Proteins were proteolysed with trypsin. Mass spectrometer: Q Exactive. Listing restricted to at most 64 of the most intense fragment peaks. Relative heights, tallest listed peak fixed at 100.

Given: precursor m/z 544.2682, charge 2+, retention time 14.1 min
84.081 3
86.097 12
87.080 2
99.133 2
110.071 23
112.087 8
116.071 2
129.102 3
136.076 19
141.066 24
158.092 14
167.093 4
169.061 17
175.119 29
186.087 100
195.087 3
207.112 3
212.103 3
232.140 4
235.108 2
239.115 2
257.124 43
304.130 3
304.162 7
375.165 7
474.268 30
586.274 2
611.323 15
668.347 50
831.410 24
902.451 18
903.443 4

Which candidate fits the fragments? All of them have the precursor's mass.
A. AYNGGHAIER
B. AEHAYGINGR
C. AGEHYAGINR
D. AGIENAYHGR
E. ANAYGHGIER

E, i.e. ANAYGHGIER.

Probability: 0.99
Marked peaks: 86.097 [imm(L/I)] | 110.071 [imm(H)] | 112.087 [imm(R-NH3)] | 136.076 [imm(Y)] | 158.092 [a2] | 167.093 [int. GH-CO] | 169.061 [b2-NH3] | 175.119 [y1] | 186.087 [b2] | 195.087 [int. GH] | 207.112 [int. AY-CO] | 235.108 [int. AY] | 239.115 [b3-H2O] | 257.124 [b3] | 304.162 [y2] | 474.268 [y4] | 611.323 [y5] | 668.347 [y6] | 831.410 [y7] | 902.451 [y8]